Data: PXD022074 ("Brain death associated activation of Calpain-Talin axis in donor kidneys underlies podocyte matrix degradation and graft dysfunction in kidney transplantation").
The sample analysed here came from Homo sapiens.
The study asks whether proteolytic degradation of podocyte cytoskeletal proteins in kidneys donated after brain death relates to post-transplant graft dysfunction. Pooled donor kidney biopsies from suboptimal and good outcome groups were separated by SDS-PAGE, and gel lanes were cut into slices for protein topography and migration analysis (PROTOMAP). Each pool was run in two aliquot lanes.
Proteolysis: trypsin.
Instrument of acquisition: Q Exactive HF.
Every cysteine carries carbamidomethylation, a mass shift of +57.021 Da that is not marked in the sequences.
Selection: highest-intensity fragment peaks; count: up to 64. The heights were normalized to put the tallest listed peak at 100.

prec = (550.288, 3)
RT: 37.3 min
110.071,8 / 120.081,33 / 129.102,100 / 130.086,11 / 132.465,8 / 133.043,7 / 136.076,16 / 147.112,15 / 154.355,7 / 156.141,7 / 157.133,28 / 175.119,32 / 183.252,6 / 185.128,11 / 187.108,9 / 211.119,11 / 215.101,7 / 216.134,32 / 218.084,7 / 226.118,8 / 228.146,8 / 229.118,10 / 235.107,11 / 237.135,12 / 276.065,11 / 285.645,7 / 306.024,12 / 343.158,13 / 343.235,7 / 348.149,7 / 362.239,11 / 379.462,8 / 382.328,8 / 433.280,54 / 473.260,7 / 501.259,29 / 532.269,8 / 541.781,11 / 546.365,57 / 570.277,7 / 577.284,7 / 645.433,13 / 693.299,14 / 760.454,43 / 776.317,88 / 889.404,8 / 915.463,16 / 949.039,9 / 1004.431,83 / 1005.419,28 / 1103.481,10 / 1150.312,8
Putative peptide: ARICCDLDVLASKK (near certain)
Molecular formula: C68H121N21O22S2 | Cleavages seen: 9 of 13 | Organism: Homo sapiens | Precursor neutral mass: 1647.842 Da | Stretches of unproven order: A1-R2, I3-C4, C5-D6, S12-K13
Ion assignments: y1 (147.112) | y3 (362.239) | y4 (433.280) | y5 (546.365) | y6 (645.433) | y7 (760.454) | b2 (228.146) | b4 (501.259) | b6 (776.317) | b7 (889.404) | b8 (1004.431) | b9 (1103.481) | y1-H2O (129.102) | y1-NH3 (130.086) | b2-NH3 (211.119) | int LA-CO (157.133) | int LA (185.128) | int DV-CO (187.108) | int DV (215.101) | int SK (216.134) | int DL (229.118) | int CD (276.065) | immonium C(cam) (133.043)